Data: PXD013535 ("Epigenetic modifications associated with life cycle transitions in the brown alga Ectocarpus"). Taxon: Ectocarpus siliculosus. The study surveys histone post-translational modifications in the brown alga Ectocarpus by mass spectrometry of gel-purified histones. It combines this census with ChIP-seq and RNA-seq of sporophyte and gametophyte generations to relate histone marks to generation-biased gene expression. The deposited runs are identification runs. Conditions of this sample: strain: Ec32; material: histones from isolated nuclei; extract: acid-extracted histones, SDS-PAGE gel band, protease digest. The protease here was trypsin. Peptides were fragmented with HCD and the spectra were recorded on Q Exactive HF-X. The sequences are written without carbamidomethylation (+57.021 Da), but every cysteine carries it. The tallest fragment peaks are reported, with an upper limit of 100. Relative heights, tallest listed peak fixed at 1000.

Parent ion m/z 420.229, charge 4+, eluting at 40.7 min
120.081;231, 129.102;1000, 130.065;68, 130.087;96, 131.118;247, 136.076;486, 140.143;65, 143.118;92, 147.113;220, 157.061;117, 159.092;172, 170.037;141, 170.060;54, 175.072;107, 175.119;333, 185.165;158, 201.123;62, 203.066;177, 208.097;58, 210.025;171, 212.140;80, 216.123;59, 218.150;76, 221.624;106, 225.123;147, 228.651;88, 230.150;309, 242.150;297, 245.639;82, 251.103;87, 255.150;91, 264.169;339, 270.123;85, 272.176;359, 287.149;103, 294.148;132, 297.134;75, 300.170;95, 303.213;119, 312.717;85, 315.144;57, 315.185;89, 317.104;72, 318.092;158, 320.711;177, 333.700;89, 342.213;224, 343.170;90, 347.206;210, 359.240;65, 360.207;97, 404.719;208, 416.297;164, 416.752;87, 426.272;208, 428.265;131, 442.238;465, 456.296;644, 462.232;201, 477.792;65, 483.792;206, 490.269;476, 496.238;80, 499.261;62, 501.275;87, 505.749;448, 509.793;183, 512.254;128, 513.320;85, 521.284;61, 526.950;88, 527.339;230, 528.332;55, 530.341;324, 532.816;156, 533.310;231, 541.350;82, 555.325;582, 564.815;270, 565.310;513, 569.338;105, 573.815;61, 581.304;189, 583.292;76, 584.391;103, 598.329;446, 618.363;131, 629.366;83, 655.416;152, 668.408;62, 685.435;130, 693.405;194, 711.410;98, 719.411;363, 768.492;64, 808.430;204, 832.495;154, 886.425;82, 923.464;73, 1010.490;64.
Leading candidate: VARDILSDDYNLKR
Probability: 0.99
Competing matches: none
Molecular formula: C72H120N22O24
Intensity explained: 27%
Bonds covered: 11 of 13
Matched peaks: 136.076 imm Y, 143.118 a2, 175.119 y1, 221.624 b4++, 303.213 y2, 318.092 internal SDD, 343.170 internal ARD, 347.206 y5++, 404.719 y6++, 416.297 y3, 442.238 b4, 462.232 y7++, 505.749 y8++, 513.320 y4-NH3, 526.950 y13+++, 530.341 y4, 555.325 b5, 668.408 b6, 693.405 y5, 808.430 y6, 923.464 y7, 1010.490 y8
Looks chimeric with: IQWITKPVM[Oxidation]K/3 at m/z 420.58, with 147.113 y1, 242.150 b2, 294.148 y2, 490.269 y4, 618.363 y5, 719.411 y6, 832.495 y7